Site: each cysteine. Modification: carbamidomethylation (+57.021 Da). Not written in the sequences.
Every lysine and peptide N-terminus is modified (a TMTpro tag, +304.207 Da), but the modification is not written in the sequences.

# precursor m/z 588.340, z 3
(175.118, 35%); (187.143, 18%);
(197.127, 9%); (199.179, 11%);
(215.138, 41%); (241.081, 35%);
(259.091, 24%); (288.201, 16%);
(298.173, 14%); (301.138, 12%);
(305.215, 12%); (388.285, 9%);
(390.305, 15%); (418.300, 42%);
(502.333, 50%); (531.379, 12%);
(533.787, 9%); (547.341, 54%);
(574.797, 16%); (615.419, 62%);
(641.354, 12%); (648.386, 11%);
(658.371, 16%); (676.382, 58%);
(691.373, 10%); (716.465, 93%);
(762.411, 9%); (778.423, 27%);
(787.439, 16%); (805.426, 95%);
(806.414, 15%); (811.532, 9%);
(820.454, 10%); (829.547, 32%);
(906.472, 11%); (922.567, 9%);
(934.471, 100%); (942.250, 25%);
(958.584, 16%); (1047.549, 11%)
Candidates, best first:
1) IEEEELTLTILR	high, 99%
Modifications: only the fixed ones | Calculated mass: 1762.0049 Da | Explained intensity: 80% | Cleavages seen: 10 of 11 | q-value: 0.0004 | From protein: Protein scribble homolog (SCRIB, Q14160) | Organism: Homo sapiens | Measured neutral mass: 1761.998 Da | Residues the ladder does not order: T9-I10
Explained peaks: y1 175.118, y2 288.201, y4 502.333, y5 615.419, y6 716.465, y7 829.547, y8 958.584, b1 418.300, b2 547.341, b3 676.382, b4 805.426, b5 934.471, b6 1047.549, y7-H2O 811.532, b3-H2O 658.371, a1 390.305, a3 648.386, a5 906.472, int(LT-CO) 187.143, int(LT-H2O) 197.127, int(LT) 215.138, int(EE-H2O) 241.081, int(EE) 259.091, intact tag 305.215

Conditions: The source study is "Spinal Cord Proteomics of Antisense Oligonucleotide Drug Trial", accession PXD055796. The analysed material came from Homo sapiens. Sample conditions: run type: fraction series; material: spinal cord tissue; extract: high-pH reversed-phase peptide fraction; fraction: 62. The protease used was trypsin. MS/MS on Orbitrap Astral, fragmentation by HCD.